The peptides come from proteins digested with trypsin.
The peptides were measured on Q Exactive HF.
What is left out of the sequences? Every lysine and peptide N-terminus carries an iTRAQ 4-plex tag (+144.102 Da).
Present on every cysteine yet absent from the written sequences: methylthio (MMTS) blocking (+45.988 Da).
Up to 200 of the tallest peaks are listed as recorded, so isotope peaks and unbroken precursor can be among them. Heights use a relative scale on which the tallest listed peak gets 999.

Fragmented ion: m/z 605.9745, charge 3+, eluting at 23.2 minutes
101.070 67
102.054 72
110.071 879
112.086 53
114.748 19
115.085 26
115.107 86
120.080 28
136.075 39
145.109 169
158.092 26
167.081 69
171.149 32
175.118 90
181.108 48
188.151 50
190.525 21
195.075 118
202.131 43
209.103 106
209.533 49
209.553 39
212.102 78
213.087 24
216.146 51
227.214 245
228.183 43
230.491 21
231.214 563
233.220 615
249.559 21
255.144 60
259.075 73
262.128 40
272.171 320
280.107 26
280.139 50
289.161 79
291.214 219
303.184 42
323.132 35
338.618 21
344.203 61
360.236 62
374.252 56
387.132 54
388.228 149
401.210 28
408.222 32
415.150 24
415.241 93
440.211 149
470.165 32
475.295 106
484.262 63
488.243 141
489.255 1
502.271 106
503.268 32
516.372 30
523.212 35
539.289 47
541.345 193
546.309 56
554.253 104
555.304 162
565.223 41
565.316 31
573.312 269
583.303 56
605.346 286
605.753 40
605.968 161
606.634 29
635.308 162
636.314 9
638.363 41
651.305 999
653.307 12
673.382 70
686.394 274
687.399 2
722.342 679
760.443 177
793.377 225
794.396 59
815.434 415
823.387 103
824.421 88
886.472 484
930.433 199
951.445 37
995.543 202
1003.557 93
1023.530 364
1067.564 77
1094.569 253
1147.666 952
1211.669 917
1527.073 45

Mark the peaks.
y1 = 291.21 | y2 = 440.21 | y3 = 554.25 | y4 = 651.31 | y5 = 722.34 | y6 = 793.38 | y7 = 930.43 | b1 = 216.15 | b2 = 344.20 | b3 = 415.24 | b4 = 502.27 | b5 = 573.31 | b6 = 686.39 | b7 = 815.43 | b8 = 886.47 | b9 = 1023.53 | b10 = 1094.57 | b11 2+ = 583.30 | b4-H2O = 484.26 | b5-H2O = 555.30 | b9-H2O 2+ = 503.27 | a1 = 188.15 | parent 3+ = 605.97 | internal AH-CO = 181.11 | internal AH = 209.10 | internal PN = 212.10 | internal AHA = 280.14 | Imm-Q = 101.07 | Imm-E = 102.05 | Imm-H = 110.07 | intact tag = 145.11 | reporter = 115.11 | b6 isotope = 687.40

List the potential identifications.
AQASALEAHAAPNCK
Chance of being right: 0.99
Not ruled out: n/a

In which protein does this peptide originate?
Malate dehydrogenase (TRITD_1Av1G097410, A0A9R0Q6T5, Triticum turgidum), residues 113 to 127 (other genes whose proteins hold it: 5).

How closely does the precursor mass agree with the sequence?
The m/z calculates to 605.9743, so the error is +0.3 ppm.

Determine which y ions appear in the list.
y1, y2, y3, y4, y5, y6 and y7.

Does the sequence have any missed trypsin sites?
None present.